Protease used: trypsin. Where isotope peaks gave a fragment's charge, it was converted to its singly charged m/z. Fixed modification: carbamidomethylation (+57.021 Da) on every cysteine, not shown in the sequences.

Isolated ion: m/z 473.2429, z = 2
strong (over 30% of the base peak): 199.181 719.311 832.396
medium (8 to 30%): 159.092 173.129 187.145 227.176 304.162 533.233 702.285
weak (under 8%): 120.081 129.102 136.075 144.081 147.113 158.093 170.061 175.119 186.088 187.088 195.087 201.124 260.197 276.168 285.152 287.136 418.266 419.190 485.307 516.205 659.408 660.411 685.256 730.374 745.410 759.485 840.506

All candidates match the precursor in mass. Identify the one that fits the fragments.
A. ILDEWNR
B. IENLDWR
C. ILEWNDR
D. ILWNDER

The answer is ILWNDER, option D. Tally of matched b and y ions: 4 for A, 2 for B, 4 for C and 7 for D.

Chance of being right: 99%
Annotated peaks: 719.311 -> y5, 832.396 -> y6, 199.181 -> a2, 304.162 -> y2, 533.233 -> y4, 159.092 -> Imm-W, 702.285 -> y5-NH3, 227.176 -> b2, 175.119 -> y1, 158.093 -> y1-NH3, 516.205 -> y4-NH3, 419.190 -> y3, 287.136 -> y2-NH3